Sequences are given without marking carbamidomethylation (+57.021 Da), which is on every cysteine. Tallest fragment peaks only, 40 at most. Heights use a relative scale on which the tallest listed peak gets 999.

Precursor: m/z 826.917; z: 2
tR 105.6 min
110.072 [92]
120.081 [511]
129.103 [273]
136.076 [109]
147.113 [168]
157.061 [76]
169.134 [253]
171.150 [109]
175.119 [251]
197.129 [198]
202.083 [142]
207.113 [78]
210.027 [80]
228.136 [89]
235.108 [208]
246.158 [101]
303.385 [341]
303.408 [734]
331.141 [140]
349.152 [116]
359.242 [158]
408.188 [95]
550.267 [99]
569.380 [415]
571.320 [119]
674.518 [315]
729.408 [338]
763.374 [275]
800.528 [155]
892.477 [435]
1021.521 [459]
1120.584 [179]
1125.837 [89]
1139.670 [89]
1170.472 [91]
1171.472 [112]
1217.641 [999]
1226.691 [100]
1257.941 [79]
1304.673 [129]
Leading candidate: FSNSPVEYCPIALR
Est. probability: 90%
Alternative assignments: -
Modifications: only the fixed ones
Chemical formula: C74H113N19O22S
Theoretical neutral mass: 1651.8028 Da
Share of listed intensity explained: 58%
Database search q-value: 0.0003
Neutral mass: 1651.819 Da
Residues the ladder does not order: F1-S2, P10-I11, A12-L13
Peak identities:
  175.119 y1 +R
  359.242 y3 +AL
  569.380 y5 +PI
  729.408 y6 +C
  892.477 y7 +Y
  1021.521 y8 +E
  1120.584 y9 +V
  1217.641 y10 +P
  1304.673 y11 +S
  235.108 b2 +FS
  349.152 b3 +N
  331.141 b3-H2O
  207.113 a2
  169.134 int PV-CO
  197.129 int PV
  202.083 int SN
  120.081 immonium F
  136.076 immonium Y

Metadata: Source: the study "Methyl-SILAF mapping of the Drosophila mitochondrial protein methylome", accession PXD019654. In terms of species, the sample is from Drosophila melanogaster. Cleavage enzyme: trypsin. These are HCD spectra.